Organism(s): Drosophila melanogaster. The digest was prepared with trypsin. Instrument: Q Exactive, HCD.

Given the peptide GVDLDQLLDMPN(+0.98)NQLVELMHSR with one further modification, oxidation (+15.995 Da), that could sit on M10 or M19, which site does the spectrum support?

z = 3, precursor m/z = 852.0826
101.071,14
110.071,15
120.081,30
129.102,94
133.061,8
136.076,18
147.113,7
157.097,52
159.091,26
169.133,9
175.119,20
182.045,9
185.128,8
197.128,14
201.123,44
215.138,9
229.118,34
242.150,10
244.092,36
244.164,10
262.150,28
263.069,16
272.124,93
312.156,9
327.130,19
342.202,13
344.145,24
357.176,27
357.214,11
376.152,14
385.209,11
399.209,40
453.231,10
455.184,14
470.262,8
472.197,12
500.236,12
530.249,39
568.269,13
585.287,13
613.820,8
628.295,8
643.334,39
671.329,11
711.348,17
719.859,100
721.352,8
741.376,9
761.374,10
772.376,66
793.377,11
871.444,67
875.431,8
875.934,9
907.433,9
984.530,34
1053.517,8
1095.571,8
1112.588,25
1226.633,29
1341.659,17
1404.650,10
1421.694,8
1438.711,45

Modification site M10, peptide GVDLDQLLDM(+15.99)PN(+0.98)NQLVELMHSR. y_12^2+ at 719.859, y_6 at 772.376 and y_7 at 871.444 can be matched with the modification on M10, but not with it on M19.

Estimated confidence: 98%
Explained peaks: 175.119: y_1, 262.150: y_2, 399.209: y_3, 530.249: y_4, 643.334: y_5, 772.376: y_6, 871.444: y_7, 984.530: y_8, 1112.588: y_9, 1226.633: y_10, 613.820: y_10^2+, 1341.659: y_11, 671.329: y_11^2+, 1438.711: y_12, 719.859: y_12^2+, 793.377: y_13^2+, 907.433: y_15^2+, 157.097: b_2, 272.124: b_3, 385.209: b_4, 500.236: b_5, 628.295: b_6, 741.376: b_7, 1095.571: y_9-17, 1421.694: y_12-17, 711.348: y_12-17^2+, 761.374: y_13-64^2+, 875.431: y_15-64^2+, 129.102: a_2, 357.214: a_4, 201.123: int DL-28, 229.118: int DL, 242.150: int QL, 244.092: int DQ, 263.069: int DM(+15.99), 327.130: int PN(+0.98)N, 342.202: int LLD, 344.145: int DLD, 357.176: int LDQ, 376.152: int LDM(+15.99), 470.262: int LDQL, 568.269: int PN(+0.98)NQL, 101.071: imm(Q), 110.071: imm(H), 875.934: y_15-64^2+ 13C